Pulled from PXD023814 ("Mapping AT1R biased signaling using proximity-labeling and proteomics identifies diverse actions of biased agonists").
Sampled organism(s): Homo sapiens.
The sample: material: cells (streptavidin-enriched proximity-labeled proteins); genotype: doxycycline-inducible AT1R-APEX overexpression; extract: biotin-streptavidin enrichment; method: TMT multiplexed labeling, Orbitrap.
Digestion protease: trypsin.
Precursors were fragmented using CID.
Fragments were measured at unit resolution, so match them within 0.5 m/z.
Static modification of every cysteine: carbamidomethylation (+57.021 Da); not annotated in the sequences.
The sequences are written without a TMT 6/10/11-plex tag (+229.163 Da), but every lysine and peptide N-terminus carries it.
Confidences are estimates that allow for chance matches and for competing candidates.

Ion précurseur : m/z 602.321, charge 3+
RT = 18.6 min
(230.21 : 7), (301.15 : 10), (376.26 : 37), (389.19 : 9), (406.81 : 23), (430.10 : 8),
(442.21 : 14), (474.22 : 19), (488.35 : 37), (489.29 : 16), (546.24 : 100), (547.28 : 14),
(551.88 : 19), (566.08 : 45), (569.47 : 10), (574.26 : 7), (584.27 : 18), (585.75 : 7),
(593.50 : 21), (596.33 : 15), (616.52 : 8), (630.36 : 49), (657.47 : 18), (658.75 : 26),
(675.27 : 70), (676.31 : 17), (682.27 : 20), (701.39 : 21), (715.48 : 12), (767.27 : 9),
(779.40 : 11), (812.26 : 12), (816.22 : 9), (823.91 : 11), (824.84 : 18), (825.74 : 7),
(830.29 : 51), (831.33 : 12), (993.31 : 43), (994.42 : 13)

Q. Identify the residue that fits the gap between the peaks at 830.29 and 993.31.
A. The residue matching the gap of 163.02 is tyrosine (Y), residue mass 163.06.

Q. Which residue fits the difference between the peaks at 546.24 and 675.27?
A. Observed difference: 129.03. Matching residue: glutamate (E). Residue mass: 129.04.

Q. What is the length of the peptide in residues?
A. It has 11 residues.

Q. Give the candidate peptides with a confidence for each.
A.
- EDQVEYHEGLK, 0.99

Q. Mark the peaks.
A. 376.26 y1, 546.24 y3, 675.27 y4, 488.35 y6^2+, 474.22 b2, 701.39 b4, 830.29 b5, 993.31 b6, 566.08 b7^2+, 630.36 b8^2+, 658.75 b9^2+, 715.48 b10^2+, 584.27 b3-H2O, 574.26 a3, 406.81 y5^2+ or b5-H2O^2+, 657.47 y9-H2O^2+ or y4-H2O, 812.26 y5 or b5-H2O, 596.33 precursor-H2O^3+, 547.28 y3 M+1, 676.31 y4 M+1, 831.33 b5 M+1, 994.42 b6 M+1